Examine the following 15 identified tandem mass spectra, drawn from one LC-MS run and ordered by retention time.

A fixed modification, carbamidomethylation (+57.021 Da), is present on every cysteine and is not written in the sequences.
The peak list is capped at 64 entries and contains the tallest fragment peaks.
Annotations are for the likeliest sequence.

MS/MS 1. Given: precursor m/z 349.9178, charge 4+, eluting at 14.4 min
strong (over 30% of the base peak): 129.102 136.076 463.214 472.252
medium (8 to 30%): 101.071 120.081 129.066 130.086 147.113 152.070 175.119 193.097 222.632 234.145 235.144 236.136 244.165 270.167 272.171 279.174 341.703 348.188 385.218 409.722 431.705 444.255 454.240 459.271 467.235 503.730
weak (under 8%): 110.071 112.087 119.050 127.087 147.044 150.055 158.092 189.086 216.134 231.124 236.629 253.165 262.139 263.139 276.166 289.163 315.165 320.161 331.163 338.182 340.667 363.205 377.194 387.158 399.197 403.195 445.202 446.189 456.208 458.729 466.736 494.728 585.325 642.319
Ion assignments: 147.113: y(1)+ +K, 262.139: y(2)+ +D, 399.197: y(3)+ +H, 642.319: y(5)+ +DK, 403.195: y(6)++ +Y, 431.705: y(7)++ +G, 503.730: y(9)++ +GS, 263.139: b(2)+ +YV, 320.161: b(3)+ +G, 129.102: y(1)-H2O+, 130.086: y(1)-NH3+, 494.728: y(9)-H2O++, 235.144: a(2)+, 110.071: immonium H, 136.076: immonium Y
Leading candidate: YVGAGSGYDKHDK 99%
Monoisotopic mass: 1395.6419 Da
Error: +0.1 ppm
Order not fixed by the main ion series: Y1-V2, G5-S6, D9-K10
Likely co-fragmented peptide: IRDSLDNSK/3 at m/z 349.85, with 234.145: y(2)+, 348.188: y(3)+, 385.218: b(3)+, 463.214: y(4)+, 472.252: b(4)+

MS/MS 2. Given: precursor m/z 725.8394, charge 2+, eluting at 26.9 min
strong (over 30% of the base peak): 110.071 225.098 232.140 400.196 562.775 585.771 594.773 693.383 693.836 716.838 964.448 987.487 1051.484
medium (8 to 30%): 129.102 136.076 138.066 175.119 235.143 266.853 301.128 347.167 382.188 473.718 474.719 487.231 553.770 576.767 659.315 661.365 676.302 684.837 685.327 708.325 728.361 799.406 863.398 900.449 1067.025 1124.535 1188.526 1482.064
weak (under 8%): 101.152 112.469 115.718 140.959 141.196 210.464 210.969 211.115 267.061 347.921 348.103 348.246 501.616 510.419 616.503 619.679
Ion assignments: 175.119: y(1)+ +R, 232.140: y(2)+ +G, 347.167: y(3)+ +D, 863.398: y(8)+, 964.448: y(9)+ +T, 1051.484: y(10)+ +S, 1188.526: y(11)+ +H, 594.773: y(11)++, 676.302: y(12)++ +Y, 400.196: b(3)+ +VYH, 487.231: b(4)+ +S, 659.315: b(6)+ +TA, 799.406: y(8)-CH4SO+, 900.449: y(9)-CH4SO+, 473.718: y(9)-H2O++, 987.487: y(10)-CH4SO+, 1124.535: y(11)-CH4SO+, 562.775: y(11)-CH4SO++, 585.771: y(11)-H2O++, 382.188: b(3)-H2O+, 235.143: a(2)+, 693.836: p-CH4SO++, 716.838: p-H2O++, 225.098: internal-HS, 301.128: internal-YH, 110.071: immonium H, 136.076: immonium Y
Leading candidate: VYHSTANLM[Oxidation]ADGR 99%
Monoisotopic mass: 1449.6671 Da
Error: -1.9 ppm
Order not fixed by the main ion series: N7-A10

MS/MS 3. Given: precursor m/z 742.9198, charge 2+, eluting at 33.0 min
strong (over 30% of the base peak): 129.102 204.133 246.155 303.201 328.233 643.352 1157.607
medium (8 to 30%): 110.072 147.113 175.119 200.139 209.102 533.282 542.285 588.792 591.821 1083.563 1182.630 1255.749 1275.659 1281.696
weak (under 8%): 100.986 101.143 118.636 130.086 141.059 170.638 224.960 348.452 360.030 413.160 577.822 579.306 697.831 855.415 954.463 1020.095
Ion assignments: 147.113: y(1)+ +K, 204.133: y(2)+ +G, 303.201: y(3)+ +V, 1157.607: y(11)+, 579.306: y(11)++, 643.352: y(12)++ +K, 200.139: b(2)+ +KA, 328.233: b(3)+ +K, 1083.563: b(10)+, 542.285: b(10)++, 1182.630: b(11)+ +V, 591.821: b(11)++, 1281.696: b(12)+ +V, 129.102: y(1)-H2O+, 130.086: y(1)-NH3+, 533.282: b(10)-H2O++
Leading candidate: KAKPEEEASLVVGK 90%
Monoisotopic mass: 1483.8246 Da
Error: +0.3 ppm
Order not fixed by the main ion series: K1-A2, P4-L10

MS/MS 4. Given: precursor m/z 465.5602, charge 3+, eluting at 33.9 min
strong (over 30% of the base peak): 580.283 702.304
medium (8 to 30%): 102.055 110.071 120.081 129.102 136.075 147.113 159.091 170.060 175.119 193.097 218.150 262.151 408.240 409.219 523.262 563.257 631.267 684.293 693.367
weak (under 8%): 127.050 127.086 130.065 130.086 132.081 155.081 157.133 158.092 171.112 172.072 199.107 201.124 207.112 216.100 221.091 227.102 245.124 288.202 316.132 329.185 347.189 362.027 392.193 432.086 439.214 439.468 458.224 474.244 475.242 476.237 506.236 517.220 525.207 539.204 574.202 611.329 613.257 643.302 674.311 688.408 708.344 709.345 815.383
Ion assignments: 175.119: y(1)+ +R, 262.151: y(2)+ +S, 409.219: y(3)+ +F, 523.262: y(4)+ +N, 580.283: y(5)+ +G, 693.367: y(6)+ +I, 347.189: y(6)++, 517.220: b(5)+, 631.267: b(7)+ +GG, 702.304: b(8)+ +A, 815.383: b(9)+ +I, 158.092: y(1)-NH3+, 245.124: y(2)-NH3+, 392.193: y(3)-NH3+, 506.236: y(4)-NH3+, 563.257: y(5)-NH3+, 199.107: b(2)-NH3+, 613.257: b(7)-H2O+, 684.293: b(8)-H2O+, 674.311: a(8)+, 171.112: internal-IG, 172.072: internal-GN, 102.055: immonium E, 120.081: immonium F
Leading candidate: KSGEDGGAIGNFSR 99%
Monoisotopic mass: 1393.6586 Da
Error: +0.1 ppm
Order not fixed by the main ion series: K1-D5

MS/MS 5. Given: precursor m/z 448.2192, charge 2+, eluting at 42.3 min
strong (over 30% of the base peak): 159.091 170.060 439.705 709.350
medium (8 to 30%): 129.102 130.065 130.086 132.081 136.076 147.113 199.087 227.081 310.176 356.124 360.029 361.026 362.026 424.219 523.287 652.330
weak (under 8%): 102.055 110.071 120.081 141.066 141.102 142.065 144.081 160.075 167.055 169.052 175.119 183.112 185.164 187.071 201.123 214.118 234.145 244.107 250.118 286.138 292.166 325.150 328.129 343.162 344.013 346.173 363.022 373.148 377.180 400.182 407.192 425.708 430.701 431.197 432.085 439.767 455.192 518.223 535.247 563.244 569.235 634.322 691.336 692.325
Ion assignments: 147.113: y(1)+ +K, 310.176: y(2)+ +Y, 424.219: y(3)+ +N, 523.287: y(4)+ +V, 652.330: y(5)+ +E, 709.350: y(6)+ +G, 244.107: b(2)+ +WG, 373.148: b(3)+ +E, 129.102: y(1)-H2O+, 130.086: y(1)-NH3+, 292.166: y(2)-H2O+, 407.192: y(3)-NH3+, 634.322: y(5)-H2O+, 691.336: y(6)-H2O+, 692.325: y(6)-NH3+, 346.173: y(6)-H2O++, 569.235: b(5)-NH3+, 439.705: p-NH3++, 187.071: internal-GE, 214.118: internal-VN, 286.138: internal-GEV, 325.150: internal-EVN-H2O, 343.162: internal-EVN, 377.180: internal-VNY, 400.182: internal-GEVN, 102.055: immonium E, 136.076: immonium Y, 159.091: immonium W
Leading candidate: WGEVNYK 99%
Monoisotopic mass: 894.4236 Da
Error: +0.3 ppm
Order not fixed by the main ion series: none

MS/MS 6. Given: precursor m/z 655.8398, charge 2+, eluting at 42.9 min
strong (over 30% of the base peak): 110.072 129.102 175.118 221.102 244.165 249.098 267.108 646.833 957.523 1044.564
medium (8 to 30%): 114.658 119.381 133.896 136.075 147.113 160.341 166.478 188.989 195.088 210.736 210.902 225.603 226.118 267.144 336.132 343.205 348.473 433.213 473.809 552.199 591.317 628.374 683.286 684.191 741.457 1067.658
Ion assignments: 175.118: y(1)+ +R, 343.205: y(3)+ +AP, 628.374: y(6)+ +TLA, 741.457: y(7)+ +L, 957.523: y(9)+ +SE, 1044.564: y(10)+ +S, 591.317: y(11)++ +H, 267.108: b(2)+ +EH, 683.286: b(6)+, 249.098: b(2)-H2O+, 336.132: b(3)-H2O+, 552.199: b(5)-H2O+, 646.833: p-H2O++, 110.072: immonium H
Leading candidate: EHSSELTLAAPR 99%
Monoisotopic mass: 1309.6626 Da
Error: +1.8 ppm
Order not fixed by the main ion series: S4-E5, T7-A9, A10-P11

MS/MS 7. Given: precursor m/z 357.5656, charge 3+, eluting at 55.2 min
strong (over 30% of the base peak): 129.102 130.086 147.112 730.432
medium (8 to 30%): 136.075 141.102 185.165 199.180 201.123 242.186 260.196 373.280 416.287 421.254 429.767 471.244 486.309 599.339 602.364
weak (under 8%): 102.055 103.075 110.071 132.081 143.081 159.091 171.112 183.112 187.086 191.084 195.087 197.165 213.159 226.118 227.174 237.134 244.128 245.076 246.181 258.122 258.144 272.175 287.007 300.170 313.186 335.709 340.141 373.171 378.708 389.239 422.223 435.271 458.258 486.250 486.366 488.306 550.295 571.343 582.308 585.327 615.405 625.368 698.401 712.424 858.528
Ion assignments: 147.112: y(1)+ +K, 260.196: y(2)+ +I, 373.280: y(3)+ +L, 486.366: y(4)+ +L, 615.405: y(5)+ +E, 730.432: y(6)+ +D, 858.528: y(7)+ +K, 429.767: y(7)++, 486.309: y(8)++ +L, 213.159: b(2)+ +VL, 585.327: b(5)+ +KDE, 698.401: b(6)+ +L, 129.102: y(1)-H2O+, 130.086: y(1)-NH3+, 242.186: y(2)-H2O+, 712.424: y(6)-H2O+, 421.254: y(7)-NH3++, 185.165: a(2)+, 373.171: internal-KDE, 471.244: internal-DELL, 102.055: immonium E
Leading candidate: VLKDELLIK 99%
Monoisotopic mass: 1069.6747 Da
Error: +0.3 ppm
Order not fixed by the main ion series: none

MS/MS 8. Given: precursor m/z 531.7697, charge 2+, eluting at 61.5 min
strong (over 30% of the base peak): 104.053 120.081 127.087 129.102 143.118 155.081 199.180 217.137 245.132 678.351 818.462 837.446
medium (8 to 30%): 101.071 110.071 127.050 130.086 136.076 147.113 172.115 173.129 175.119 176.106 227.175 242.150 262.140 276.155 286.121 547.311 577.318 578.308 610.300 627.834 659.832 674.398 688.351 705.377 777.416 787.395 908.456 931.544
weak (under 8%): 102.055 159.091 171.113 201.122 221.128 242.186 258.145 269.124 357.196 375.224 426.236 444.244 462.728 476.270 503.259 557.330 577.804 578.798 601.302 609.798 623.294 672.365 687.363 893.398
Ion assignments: 147.113: y(1)+ +K, 276.155: y(2)+ +E, 547.311: y(5)+ +SAL, 678.351: y(6)+ +M, 777.416: y(7)+ +V, 908.456: y(8)+ +M, 503.259: y(9)++ +P, 155.081: b(2)+ +GP, 286.121: b(3)+ +M, 129.102: y(1)-H2O+, 130.086: y(1)-NH3+, 258.145: y(2)-H2O+, 127.087: a(2)+, 102.055: immonium E, 104.053: immonium M
Leading candidate: GPMVMSALEK 99%
Monoisotopic mass: 1061.5249 Da
Error: -0.1 ppm
Order not fixed by the main ion series: S6-L8
Likely co-fragmented peptide: MLIQTTLKD/2 at m/z 531.80, with 245.132: b(2)+, 262.140: y(2)+, 375.224: y(3)+, 476.270: y(4)+, 577.318: y(5)+, 705.377: y(6)+, 818.462: y(7)+, 931.544: y(8)+

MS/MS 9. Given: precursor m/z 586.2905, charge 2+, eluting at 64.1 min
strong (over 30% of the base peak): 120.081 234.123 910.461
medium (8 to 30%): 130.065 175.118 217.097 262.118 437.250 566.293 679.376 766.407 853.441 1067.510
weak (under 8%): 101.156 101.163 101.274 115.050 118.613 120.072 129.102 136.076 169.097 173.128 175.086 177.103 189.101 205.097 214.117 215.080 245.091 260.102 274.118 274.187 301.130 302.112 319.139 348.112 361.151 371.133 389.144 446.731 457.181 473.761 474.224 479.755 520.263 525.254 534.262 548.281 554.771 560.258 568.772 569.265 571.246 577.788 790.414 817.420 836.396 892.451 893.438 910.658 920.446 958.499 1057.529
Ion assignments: 175.118: y(1)+ +R, 274.187: y(2)+ +V, 437.250: y(3)+ +Y, 566.293: y(4)+ +E, 679.376: y(5)+ +L, 766.407: y(6)+ +S, 853.441: y(7)+ +S, 910.461: y(8)+ +G, 1057.529: y(9)+ +F, 262.118: b(2)+ +NF, 319.139: b(3)+ +G, 548.281: y(4)-H2O+, 892.451: y(8)-H2O+, 893.438: y(8)-NH3+, 446.731: y(8)-H2O++, 520.263: y(9)-H2O++, 245.091: b(2)-NH3+, 301.130: b(3)-H2O+, 302.112: b(3)-NH3+, 389.144: b(4)-NH3+, 234.123: a(2)+, 177.103: internal-FG-CO, 205.097: internal-FG, 120.081: immonium F, 136.076: immonium Y
Leading candidate: NFGSSLEYVR 99%
Monoisotopic mass: 1170.5669 Da
Error: -0.4 ppm
Order not fixed by the main ion series: none

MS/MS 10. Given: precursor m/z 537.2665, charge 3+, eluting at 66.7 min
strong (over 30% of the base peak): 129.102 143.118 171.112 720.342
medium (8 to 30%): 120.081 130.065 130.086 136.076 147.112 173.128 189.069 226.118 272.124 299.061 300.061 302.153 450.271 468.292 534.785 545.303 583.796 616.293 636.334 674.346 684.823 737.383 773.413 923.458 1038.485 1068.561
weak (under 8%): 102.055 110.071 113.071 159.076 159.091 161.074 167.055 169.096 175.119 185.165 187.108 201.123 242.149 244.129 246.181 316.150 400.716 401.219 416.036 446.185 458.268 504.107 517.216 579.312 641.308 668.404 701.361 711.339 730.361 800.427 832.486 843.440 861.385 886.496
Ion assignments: 147.112: y(1)+ +K, 246.181: y(2)+ +V, 450.271: y(4)+ +GF, 579.312: y(5)+ +E, 636.334: y(6)+ +G, 737.383: y(7)+ +T, 923.458: y(8)+ +W, 1038.485: y(9)+ +D, 583.796: y(10)++ +K, 641.308: y(11)++ +D, 684.823: y(12)++ +S, 720.342: y(13)++ +A, 171.112: b(2)+ +GL, 242.149: b(3)+ +A, 129.102: y(1)-H2O+, 130.086: y(1)-NH3+, 711.339: y(13)-H2O++, 143.118: a(2)+, 159.076: internal-AS, 244.129: internal-DK, 446.185: internal-SDKD, 102.055: immonium E, 120.081: immonium F, 159.091: immonium W
Leading candidate: GLASDKDWTGEGFVK 99%
Monoisotopic mass: 1608.7784 Da
Error: -0.4 ppm
Order not fixed by the main ion series: G1-L2, G12-F13

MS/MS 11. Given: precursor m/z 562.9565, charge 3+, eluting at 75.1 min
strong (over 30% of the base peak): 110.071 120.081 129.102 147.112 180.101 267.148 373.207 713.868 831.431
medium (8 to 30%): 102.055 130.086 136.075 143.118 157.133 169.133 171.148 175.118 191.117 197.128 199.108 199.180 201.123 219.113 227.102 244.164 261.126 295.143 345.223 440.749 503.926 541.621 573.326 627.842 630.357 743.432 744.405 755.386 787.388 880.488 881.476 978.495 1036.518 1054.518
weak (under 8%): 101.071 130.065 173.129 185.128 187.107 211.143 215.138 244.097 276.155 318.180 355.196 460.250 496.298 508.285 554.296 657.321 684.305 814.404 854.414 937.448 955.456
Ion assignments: 147.112: y(1)+ +K, 276.155: y(2)+ +E, 373.207: y(3)+ +P, 187.107: y(3)++, 573.326: y(5)+ +TV, 743.432: y(7)+ +GI, 880.488: y(8)+ +H, 440.749: y(8)++, 627.842: y(11)++ +FNL, 713.868: y(13)++ +GD, 787.388: y(14)++ +M[Oxidation], 261.126: b(2)+ +LM[Oxidation], 129.102: y(1)-H2O+, 130.086: y(1)-NH3+, 355.196: y(3)-H2O+, 755.386: y(14)-CH4SO++, 197.128: b(2)-CH4SO+, 937.448: b(9)-CH4SO+, 541.621: p-CH4SO+++, 102.055: immonium E, 110.071: immonium H, 120.081: immonium F
Leading candidate: LM[Oxidation]GDFNLHGITVPEK 99%
Monoisotopic mass: 1685.8447 Da
Error: +1.8 ppm
Order not fixed by the main ion series: G3-D4, F5-L7, G9-I10, T11-V12

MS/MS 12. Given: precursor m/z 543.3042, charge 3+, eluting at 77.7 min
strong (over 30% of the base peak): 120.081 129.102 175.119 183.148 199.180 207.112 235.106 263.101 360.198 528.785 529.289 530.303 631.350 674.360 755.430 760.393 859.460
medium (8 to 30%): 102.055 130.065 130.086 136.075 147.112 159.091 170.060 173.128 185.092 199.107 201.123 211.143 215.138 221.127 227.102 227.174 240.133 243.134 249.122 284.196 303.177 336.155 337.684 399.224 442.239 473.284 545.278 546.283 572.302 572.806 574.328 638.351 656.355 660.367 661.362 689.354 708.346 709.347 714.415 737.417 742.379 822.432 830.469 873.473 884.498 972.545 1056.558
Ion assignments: 175.119: y(1)+ +R, 303.177: y(3)+ +GA, 360.198: y(4)+ +G, 473.284: y(5)+ +L, 530.303: y(6)+ +G, 631.350: y(7)+ +T, 760.393: y(8)+ +E, 873.473: y(9)+ +I, 972.545: y(10)+ +V, 656.355: b(6)+, 755.430: b(7)+ +V, 742.379: y(8)-H2O+, 240.133: b(2)-H2O+, 638.351: b(6)-H2O+, 737.417: b(7)-H2O+, 102.055: a(1)+, 284.196: internal-IAV, 399.224: internal-VDIA
Leading candidate: EKVDIAVIETGLGGAR 99%
Monoisotopic mass: 1626.8941 Da
Error: -2.0 ppm
Order not fixed by the main ion series: E1-A6, G14-A15

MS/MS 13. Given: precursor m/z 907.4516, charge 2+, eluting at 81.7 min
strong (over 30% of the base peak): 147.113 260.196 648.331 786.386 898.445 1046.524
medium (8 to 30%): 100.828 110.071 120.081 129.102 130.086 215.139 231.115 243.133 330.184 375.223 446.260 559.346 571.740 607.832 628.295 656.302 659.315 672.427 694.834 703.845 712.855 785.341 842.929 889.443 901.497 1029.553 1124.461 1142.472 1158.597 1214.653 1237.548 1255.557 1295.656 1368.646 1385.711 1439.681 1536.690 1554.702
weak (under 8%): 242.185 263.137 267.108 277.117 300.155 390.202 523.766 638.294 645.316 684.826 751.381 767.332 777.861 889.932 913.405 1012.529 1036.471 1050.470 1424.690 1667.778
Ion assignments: 147.113: y(1)+ +K, 260.196: y(2)+ +L, 375.223: y(3)+ +D, 446.260: y(4)+ +A, 559.346: y(5)+ +L, 672.427: y(6)+ +L, 901.497: y(8)+ +ND, 1029.553: y(9)+ +Q, 1158.597: y(10)+ +E, 1295.656: y(11)+ +H, 648.331: y(11)++, 1424.690: y(12)+ +E, 712.855: y(12)++, 786.386: y(13)++ +F, 842.929: y(14)++ +L, 243.133: b(2)+ +EL, 390.202: b(3)+ +F, 656.302: b(5)+ +EH, 785.341: b(6)+ +E, 913.405: b(7)+ +Q, 1142.472: b(9)+ +ND, 571.740: b(9)++, 1255.557: b(10)+ +L, 1368.646: b(11)+ +L, 684.826: b(11)++, 1439.681: b(12)+ +A, 1554.702: b(13)+ +D, 777.861: b(13)++, 1667.778: b(14)+ +L, 129.102: y(1)-H2O+, 130.086: y(1)-NH3+, 242.185: y(2)-H2O+, 1012.529: y(9)-NH3+, 703.845: y(12)-H2O++, 638.294: b(5)-H2O+, 767.332: b(6)-H2O+, 1124.461: b(9)-H2O+, 1237.548: b(10)-H2O+, 1536.690: b(13)-H2O+, 215.139: a(2)+, 898.445: p-H2O++, 267.108: internal-EH, 277.117: internal-FE, 300.155: internal-LAD, 110.071: immonium H, 120.081: immonium F
Leading candidate: ELFEHEQNDLLADLK 99%
Monoisotopic mass: 1812.8894 Da
Error: -0.4 ppm
Order not fixed by the main ion series: N8-D9

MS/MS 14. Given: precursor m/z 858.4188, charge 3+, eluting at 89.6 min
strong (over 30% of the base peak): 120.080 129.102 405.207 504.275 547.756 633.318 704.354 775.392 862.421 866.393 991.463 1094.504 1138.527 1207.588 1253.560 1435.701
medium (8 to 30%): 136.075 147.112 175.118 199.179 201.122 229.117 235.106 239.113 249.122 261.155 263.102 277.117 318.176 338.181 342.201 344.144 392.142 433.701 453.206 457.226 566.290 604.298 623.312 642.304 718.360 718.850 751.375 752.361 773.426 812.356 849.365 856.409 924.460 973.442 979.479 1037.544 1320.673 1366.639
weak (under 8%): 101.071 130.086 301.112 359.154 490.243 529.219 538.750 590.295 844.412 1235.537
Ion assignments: 147.112: y(1)+ +K, 261.155: y(2)+ +N, 318.176: y(3)+ +G, 405.207: y(4)+ +S, 504.275: y(5)+ +V, 633.318: y(6)+ +E, 704.354: y(7)+ +A, 775.392: y(8)+ +A, 862.421: y(9)+ +S, 991.463: y(10)+ +E, 1138.527: y(11)+ +F, 1253.560: y(12)+ +D, 1366.639: y(13)+ +L, 239.113: b(2)+ +TH, 338.181: b(3)+ +V, 453.206: b(4)+ +D, 566.290: b(5)+ +L, 623.312: b(6)+ +G, 751.375: b(7)+ +Q, 866.393: b(8)+ +D, 433.701: b(8)++, 979.479: b(9)+ +L, 490.243: b(9)++, 1094.504: b(10)+ +D, 547.756: b(10)++, 1207.588: b(11)+ +L, 604.298: b(11)++, 1320.673: b(12)+ +L, 1435.701: b(13)+ +D, 718.360: b(13)++, 856.409: b(15)++ +FE, 129.102: y(1)-H2O+, 130.086: y(1)-NH3+, 844.412: y(9)-H2O+, 1235.537: y(12)-H2O+, 849.365: b(8)-NH3+, 538.750: b(10)-H2O++, 201.122: internal-DL-CO, 229.117: internal-DL, 235.106: internal-DF-CO, 249.122: internal-FE-CO, 263.102: internal-DF, 277.117: internal-FE, 301.112: internal-GQD, 342.201: internal-LDL, 344.144: internal-DLD, 359.154: internal-ESAA, 392.142: internal-DFE, 457.226: internal-DLDL, 101.071: immonium Q, 120.080: immonium F
Leading candidate: THVDLGQDLDLLDFESAAEVSGNK 99%
Monoisotopic mass: 2572.2293 Da
Error: +2.1 ppm
Order not fixed by the main ion series: T1-H2

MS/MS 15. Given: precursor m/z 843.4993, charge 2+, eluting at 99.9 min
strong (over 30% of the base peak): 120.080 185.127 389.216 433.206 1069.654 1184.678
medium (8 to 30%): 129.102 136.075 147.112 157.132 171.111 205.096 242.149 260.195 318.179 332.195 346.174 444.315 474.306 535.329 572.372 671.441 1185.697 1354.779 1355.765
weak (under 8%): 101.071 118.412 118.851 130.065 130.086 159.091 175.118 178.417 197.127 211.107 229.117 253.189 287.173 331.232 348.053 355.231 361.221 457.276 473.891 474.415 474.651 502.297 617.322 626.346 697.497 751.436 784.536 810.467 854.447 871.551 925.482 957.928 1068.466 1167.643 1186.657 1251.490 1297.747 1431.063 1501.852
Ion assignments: 147.112: y(1)+ +K, 260.195: y(2)+ +L, 331.232: y(3)+ +A, 444.315: y(4)+ +L, 572.372: y(5)+ +Q, 671.441: y(6)+ +V, 871.551: y(8)+ +SL, 1069.654: y(10)+ +PT, 535.329: y(10)++, 1184.678: y(11)+ +D, 1354.779: y(13)+ +GL, 1501.852: y(14)+ +F, 751.436: y(14)++, 185.127: b(2)+ +AL, 332.195: b(3)+ +F, 389.216: b(4)+ +G, 502.297: b(5)+ +L, 617.322: b(6)+ +D, 129.102: y(1)-H2O+, 130.086: y(1)-NH3+, 1167.643: y(11)-NH3+, 157.132: a(2)+, 361.221: a(4)+, 474.306: a(5)+, 171.111: internal-GL, 205.096: internal-FG, 229.117: internal-LD, 242.149: internal-QL, 318.179: internal-LFG, 433.206: internal-FGLD, 626.346: internal-PTSLVQ, 101.071: immonium Q, 120.080: immonium F
Leading candidate: ALFGLDPTSLVQLALK 99%
Monoisotopic mass: 1684.9764 Da
Error: +4.6 ppm
Order not fixed by the main ion series: A1-L2, P7-T8, S9-L10

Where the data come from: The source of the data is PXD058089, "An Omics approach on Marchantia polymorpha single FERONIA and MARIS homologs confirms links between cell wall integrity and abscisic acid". Sample origin: Marchantia polymorpha. Thalli with rhizoids ground, urea/DTT extraction, chloroform-methanol precipitation, trypsin digest; pooled library SCX StageTip fractionation; EASY-nLC 1200 C18 nanoLC, Q Exactive Plus, data-dependent Top15 HCD. Experimental condition: run type: fraction series; material: thallus with rhizoids; pooled conditions: Tak-1, Tak-2, Mpfer-1, Mpmri-1; extract: strong cation exchange fractionation; fraction: SCX fraction 8. Proteins were subjected to digestion with trypsin. Acquired on Q Exactive Plus with HCD.